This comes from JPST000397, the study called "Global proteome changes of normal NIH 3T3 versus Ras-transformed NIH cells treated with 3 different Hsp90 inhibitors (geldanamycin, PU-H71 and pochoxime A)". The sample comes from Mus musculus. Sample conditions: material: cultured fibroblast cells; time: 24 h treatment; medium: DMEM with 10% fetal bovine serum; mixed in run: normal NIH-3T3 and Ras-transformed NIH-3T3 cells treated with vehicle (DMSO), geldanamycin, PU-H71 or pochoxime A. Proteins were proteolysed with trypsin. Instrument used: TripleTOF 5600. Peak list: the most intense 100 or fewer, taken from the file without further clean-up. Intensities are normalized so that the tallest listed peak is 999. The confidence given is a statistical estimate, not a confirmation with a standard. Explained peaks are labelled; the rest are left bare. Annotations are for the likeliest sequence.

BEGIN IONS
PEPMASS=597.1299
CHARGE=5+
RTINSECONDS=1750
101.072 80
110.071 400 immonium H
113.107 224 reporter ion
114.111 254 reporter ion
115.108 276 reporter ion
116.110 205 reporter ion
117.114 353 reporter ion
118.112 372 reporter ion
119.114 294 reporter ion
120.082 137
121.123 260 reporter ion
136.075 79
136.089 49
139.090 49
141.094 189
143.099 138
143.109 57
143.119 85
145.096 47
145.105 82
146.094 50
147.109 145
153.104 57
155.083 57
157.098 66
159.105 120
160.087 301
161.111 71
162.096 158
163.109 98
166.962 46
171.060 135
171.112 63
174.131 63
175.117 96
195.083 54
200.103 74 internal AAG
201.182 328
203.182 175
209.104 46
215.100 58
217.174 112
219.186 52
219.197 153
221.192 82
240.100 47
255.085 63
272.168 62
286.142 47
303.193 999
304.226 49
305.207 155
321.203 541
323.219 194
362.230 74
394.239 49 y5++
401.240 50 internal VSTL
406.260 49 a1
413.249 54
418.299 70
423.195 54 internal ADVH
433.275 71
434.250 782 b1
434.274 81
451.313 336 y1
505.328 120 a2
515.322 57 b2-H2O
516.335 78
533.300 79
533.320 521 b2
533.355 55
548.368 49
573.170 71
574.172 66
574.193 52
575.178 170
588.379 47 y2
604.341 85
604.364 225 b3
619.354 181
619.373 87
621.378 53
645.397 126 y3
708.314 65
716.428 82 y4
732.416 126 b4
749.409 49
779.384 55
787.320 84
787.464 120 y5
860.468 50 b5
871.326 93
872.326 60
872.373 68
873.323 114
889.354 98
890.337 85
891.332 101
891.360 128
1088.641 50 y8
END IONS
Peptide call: [+304.2054]-EVAQQAVDADVHAVGVSTLAAGHK[+304.2054], 0.99
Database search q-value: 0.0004
From protein: Methylmalonyl-CoA mutase, mitochondrial (Mmut, P16332)
Residues: 654-677
Taxon: Mus musculus